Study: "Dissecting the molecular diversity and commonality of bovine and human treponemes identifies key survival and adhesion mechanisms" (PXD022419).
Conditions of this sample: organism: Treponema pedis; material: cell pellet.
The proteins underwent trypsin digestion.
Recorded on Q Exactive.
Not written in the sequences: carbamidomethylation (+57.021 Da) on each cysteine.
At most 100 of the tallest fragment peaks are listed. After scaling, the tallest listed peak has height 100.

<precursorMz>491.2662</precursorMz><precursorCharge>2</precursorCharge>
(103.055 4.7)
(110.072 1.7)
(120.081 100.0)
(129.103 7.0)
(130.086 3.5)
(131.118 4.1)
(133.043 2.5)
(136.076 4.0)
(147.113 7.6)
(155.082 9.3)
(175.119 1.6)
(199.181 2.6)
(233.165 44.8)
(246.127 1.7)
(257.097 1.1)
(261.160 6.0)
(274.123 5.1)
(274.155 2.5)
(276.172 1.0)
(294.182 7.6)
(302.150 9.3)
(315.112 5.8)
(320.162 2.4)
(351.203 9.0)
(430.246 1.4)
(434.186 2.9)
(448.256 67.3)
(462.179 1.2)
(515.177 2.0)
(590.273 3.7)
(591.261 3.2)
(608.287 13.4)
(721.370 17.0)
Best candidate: FIICPGFK
Chance of being right: 0.99
PTMs: only the fixed ones; Chemical formula: C48H72N10O10S; Error: +2.5 ppm; Intensity explained: 91%; Bond coverage: 6 of 7; From protein: Membrane lipoprotein TmpC (TPE_1411, S6A3W3); Measured neutral mass: 980.518 Da
Marked peaks: 147.113 [y1], 294.182 [y2], 351.203 [y3], 448.256 [y4], 608.287 [y5], 721.370 [y6], 261.160 [b2], 129.103 [y1-H2O], 130.086 [y1-NH3], 276.172 [y2-H2O], 430.246 [y4-H2O], 591.261 [y5-NH3], 233.165 [a2], 155.082 [PG internal], 246.127 [IC-CO internal], 274.123 [IC internal], 302.150 [PGF internal], 315.112 [CPG internal], 462.179 [CPGF internal], 120.081 [imm(F)], 133.043 [imm(C(cam))]